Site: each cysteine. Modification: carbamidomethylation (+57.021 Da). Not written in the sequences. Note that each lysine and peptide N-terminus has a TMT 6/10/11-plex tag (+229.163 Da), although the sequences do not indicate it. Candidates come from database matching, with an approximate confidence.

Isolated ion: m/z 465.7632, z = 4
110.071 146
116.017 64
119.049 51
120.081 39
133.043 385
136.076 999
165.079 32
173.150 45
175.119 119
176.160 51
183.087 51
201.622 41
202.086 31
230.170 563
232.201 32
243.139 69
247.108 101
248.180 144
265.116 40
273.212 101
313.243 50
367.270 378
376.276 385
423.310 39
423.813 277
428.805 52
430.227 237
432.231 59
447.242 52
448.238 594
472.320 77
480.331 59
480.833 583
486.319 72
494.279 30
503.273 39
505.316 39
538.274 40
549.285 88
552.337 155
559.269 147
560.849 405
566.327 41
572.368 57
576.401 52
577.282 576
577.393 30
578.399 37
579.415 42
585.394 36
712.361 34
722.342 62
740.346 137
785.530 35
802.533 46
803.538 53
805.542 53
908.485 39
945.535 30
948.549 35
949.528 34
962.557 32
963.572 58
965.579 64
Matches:
#1 W(diox)EYCNLKK, fairly high, 90%
Modified residues: dioxidation on W1
Formula: C76[13C]12H137N16[15N]3O22S
Calculated monoisotopic mass: 1859.0220 Da
Precursor error: +0.9 ppm
Bond coverage: 7 of 7
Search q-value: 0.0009
From protein: Plasminogen (PLG, P00747)
Position in protein: 446-453
Order taken from the database: none
Peak assignments:
m/z 133.043: C(cam) immonium
m/z 136.076: Y immonium
m/z 230.170: tag ion
m/z 367.270: y2++
m/z 376.276: y1
m/z 423.813: y3++
m/z 448.238: b1
m/z 472.320: y4-NH3++
m/z 480.833: y4++
m/z 549.285: a2
m/z 552.337: y5-NH3++
m/z 559.269: b2-H2O
m/z 560.849: y5++
m/z 577.282: b2
m/z 585.394: internal NLK
m/z 722.342: b3-H2O
m/z 740.346: b3

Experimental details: The material is from Homo sapiens. Sample details: material: vitreous humor. The proteins underwent trypsin digestion. Acquired on Orbitrap Exploris 480 with HCD.